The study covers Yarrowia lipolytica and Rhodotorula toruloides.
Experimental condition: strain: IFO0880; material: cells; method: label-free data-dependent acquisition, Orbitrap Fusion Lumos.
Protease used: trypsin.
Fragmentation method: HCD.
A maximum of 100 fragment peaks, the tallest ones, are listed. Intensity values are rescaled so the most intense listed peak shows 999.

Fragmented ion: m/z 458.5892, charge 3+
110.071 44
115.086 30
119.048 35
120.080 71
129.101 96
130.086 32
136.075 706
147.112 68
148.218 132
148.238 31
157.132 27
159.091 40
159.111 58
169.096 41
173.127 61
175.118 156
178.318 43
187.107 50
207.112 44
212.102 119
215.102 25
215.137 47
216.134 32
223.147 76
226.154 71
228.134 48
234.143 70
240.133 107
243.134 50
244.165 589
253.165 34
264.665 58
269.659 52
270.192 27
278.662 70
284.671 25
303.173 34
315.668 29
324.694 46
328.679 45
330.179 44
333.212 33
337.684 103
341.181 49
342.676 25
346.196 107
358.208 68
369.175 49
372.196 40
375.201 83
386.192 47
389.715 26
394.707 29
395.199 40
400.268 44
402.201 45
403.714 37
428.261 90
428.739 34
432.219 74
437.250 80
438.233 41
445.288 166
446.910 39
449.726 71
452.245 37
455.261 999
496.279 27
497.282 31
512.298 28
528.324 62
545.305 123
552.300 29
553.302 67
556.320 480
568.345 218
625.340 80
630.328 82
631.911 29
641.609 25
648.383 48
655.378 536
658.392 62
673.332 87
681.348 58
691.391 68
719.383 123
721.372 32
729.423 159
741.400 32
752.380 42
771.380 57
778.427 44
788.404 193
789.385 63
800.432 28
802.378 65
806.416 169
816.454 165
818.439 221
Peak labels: {"147.112": "y1+", "244.165": "y2+", "358.208": "y3+", "455.261": "y4+", "228.134": "y4++", "568.345": "y5+", "655.378": "y6+", "818.439": "y7+", "270.192": "b2+", "428.261": "b4+", "556.320": "b5+", "278.662": "b5++", "719.383": "b6+", "806.416": "b7+", "403.714": "b7++", "129.101": "y1-H2O+", "130.086": "y1-NH3+", "226.154": "y2-H2O+", "341.181": "y3-NH3+", "437.250": "y4-H2O+", "438.233": "y4-NH3+", "800.432": "y7-H2O+", "253.165": "b2-NH3+", "269.659": "b5-H2O++", "788.404": "b7-H2O+", "789.385": "b7-NH3+", "394.707": "b7-H2O++", "395.199": "b7-NH3++", "400.268": "a4+", "528.324": "a5+", "691.391": "a6+", "212.102": "int. PN", "136.075": "imm. Y"}
Candidates:
- LRGTQYSLPNPK (high, 99%)
Calculated mass: 1372.7463 Da | Mass error: -0.4 ppm | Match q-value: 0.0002 | Neutral mass: 1372.746 Da